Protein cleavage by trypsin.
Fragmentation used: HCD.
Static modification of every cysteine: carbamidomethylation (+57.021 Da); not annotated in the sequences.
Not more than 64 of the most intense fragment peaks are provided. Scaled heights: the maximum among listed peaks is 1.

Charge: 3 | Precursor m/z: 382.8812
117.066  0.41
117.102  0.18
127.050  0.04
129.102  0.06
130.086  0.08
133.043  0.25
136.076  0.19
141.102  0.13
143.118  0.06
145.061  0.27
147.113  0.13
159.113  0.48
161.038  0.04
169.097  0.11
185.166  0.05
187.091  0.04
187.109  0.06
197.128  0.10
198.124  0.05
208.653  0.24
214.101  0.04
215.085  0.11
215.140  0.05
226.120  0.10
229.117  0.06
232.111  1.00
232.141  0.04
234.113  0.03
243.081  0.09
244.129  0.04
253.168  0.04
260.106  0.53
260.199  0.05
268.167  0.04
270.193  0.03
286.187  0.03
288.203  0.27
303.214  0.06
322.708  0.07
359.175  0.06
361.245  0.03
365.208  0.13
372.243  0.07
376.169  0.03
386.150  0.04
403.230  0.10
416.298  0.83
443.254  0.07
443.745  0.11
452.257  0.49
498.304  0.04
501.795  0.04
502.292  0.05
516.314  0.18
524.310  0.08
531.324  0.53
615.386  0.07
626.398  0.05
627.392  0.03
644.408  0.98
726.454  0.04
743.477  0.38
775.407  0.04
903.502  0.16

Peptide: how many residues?
10 residues.

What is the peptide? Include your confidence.
GSVCVLDLRK - 99%

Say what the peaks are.
232.11 [internal VC-CO], 644.41 [y5], 416.30 [y3], 260.11 [internal VC], 531.32 [y4], 452.26 [y7^2], 159.11 [internal SV-CO], 117.07 [a2], 743.48 [y6], 145.06 [b2], 133.04 [C(cam) immonium], 208.65 [y3^2], 903.50 [y7], 147.11 [y1], 169.10 [internal SV-H2O], 443.75 [y7-NH3^2], 226.12 [b3-H2O], 130.09 [y1-NH3], 443.25 [y7-H2O^2], 322.71 [y5^2], 372.24 [y6^2], 187.11 [internal SV], 303.21 [y2], 129.10 [y1-H2O], 229.12 [internal LD], 359.18 [internal VCV], 626.40 [y5-H2O], 127.05 [b2-H2O], 386.15 [b4-H2O], 501.80 [y8^2], 498.30 [internal LDLR], 726.45 [y6-NH3], 244.13 [b3], 270.19 [internal LR], 286.19 [y2-NH3]

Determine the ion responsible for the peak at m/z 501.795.
m/z 501.795 corresponds to y8^2, i.e. the last 8 residues (VCVLDLRK), charge 2+.

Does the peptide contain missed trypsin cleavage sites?
The chain stayed uncut after R9, which makes 1.

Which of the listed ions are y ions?
y1, y2, y3, y4, y5, y6, y7 and y8.